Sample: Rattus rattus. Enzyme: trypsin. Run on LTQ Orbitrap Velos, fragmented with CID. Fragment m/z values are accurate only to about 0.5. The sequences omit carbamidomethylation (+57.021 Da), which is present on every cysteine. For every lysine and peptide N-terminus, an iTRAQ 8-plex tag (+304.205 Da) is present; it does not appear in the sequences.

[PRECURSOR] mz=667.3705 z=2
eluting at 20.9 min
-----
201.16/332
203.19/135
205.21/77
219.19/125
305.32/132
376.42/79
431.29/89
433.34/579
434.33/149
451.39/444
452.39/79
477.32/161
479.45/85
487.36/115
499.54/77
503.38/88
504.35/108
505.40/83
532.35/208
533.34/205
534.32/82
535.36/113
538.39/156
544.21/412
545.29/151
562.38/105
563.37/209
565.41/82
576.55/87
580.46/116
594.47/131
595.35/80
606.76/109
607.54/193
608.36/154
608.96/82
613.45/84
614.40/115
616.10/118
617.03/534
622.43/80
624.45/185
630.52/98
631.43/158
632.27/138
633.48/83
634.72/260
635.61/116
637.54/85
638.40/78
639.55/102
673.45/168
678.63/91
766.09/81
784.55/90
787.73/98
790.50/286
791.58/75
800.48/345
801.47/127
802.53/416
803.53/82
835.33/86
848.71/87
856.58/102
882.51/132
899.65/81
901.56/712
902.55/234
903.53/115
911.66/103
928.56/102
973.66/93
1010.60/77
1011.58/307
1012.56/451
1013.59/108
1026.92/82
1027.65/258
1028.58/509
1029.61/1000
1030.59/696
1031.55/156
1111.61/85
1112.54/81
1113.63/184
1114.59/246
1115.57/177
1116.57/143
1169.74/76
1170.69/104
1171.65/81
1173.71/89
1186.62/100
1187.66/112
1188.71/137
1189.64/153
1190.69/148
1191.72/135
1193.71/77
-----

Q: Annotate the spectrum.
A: 431.29 y3; 433.34 b1; 434.33 b1 13C; 451.39 y7²⁺; 504.35 a2; 532.35 b2; 544.21 y4; 545.29 y4 13C; 673.45 y5; 790.50 b4; 791.58 b4 13C; 802.53 y6; 803.53 y6 13C; 901.56 y7; 902.55 y7 13C

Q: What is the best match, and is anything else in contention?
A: QVEELQQR (confidence 0.98)

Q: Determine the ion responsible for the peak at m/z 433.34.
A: The ion b1 accounts for m/z 433.34: the first residue (Q), charge 1+.

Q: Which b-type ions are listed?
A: b1, b2 and b4.

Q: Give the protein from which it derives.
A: PYM homolog 1, exon junction complex associated factor (Pym1, A0ABK0LHF8, Rattus norvegicus), residues 242 to 249.

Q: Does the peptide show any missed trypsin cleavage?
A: No site was missed.